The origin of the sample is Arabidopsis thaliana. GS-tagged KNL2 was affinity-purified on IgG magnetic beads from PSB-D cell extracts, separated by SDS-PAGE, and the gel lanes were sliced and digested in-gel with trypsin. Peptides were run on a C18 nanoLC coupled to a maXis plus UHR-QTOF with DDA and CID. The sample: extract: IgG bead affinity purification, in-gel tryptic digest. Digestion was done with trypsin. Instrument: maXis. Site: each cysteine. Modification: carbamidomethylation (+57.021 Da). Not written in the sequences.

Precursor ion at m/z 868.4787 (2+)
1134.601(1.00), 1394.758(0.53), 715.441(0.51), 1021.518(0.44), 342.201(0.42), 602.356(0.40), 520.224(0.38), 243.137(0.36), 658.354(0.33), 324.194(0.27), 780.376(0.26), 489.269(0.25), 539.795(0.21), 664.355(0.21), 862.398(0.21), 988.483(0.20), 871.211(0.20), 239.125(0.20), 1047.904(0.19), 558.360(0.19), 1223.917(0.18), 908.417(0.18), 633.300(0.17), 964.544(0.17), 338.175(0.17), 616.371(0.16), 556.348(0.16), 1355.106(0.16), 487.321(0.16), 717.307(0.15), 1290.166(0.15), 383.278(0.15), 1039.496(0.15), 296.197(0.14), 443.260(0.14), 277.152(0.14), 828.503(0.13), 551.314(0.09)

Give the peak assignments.
1134.601,y(9)
1394.758,y(11)
715.441,b(6)
1021.518,y(8)
342.201,b(3)
602.356,b(5)
520.224,y(4)
243.137,b(2)
324.194,b(3)-H2O
780.376,y(6)
489.269,b(4)
633.300,y(5)

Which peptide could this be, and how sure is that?
1) ELVFLILQFLDEEK | almost certain

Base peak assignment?
Assignment for m/z 1134.601: y(9), i.e. the last 9 residues (ILQFLDEEK), charge 1+.

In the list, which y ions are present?
y4, y5, y6, y8, y9 and y11.